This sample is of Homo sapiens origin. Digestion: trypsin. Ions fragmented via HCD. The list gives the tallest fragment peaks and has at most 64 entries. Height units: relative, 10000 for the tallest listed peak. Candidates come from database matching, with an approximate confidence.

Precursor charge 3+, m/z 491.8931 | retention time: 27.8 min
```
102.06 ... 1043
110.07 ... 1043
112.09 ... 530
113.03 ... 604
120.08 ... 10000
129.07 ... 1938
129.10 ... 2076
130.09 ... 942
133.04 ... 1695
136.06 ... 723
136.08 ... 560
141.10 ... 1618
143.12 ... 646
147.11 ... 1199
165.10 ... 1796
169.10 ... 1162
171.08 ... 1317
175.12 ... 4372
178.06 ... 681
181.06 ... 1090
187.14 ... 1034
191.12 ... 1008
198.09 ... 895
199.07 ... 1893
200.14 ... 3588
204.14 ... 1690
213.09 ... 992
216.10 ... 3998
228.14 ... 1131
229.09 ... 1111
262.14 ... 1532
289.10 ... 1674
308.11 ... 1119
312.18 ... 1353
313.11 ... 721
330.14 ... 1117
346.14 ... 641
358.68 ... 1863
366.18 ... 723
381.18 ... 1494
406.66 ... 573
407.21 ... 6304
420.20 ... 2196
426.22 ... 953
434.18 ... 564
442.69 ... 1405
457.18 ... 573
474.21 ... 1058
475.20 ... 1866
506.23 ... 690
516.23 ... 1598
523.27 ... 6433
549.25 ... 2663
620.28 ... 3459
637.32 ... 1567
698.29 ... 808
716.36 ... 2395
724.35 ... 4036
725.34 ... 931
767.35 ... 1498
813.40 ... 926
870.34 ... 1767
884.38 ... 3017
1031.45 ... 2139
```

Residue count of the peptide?
The peptide has 12 residues.

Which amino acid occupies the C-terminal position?
Arginine, written R.

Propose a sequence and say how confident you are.
TNNIFC(cam)SNPNHR
Confidence in the match: very high, 99%

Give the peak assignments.
110.07 (immonium H), 112.09 (immonium R-NH3), 120.08 (immonium F), 133.04 (immonium C(cam)), 175.12 (y1), 198.09 (b2-H2O), 199.07 (b2-NH3), 200.14 (NI-CO internal), 216.10 (b2), 228.14 (NI internal), 229.09 (NN internal), 262.14 (y4^2), 308.11 (FC(cam) internal), 312.18 (y2), 313.11 (b3-NH3), 330.14 (b3), 434.18 (y7-NH3^2), 442.69 (y7^2), 516.23 (y8^2), 523.27 (y4), 637.32 (y5), 724.35 (y6), 884.38 (y7), 1031.45 (y8)
Probable second peptide in the scan: ESFAEMNR (2+), giving 420.20 (y3), 549.25 (y4), 620.28 (y5), 767.35 (y6)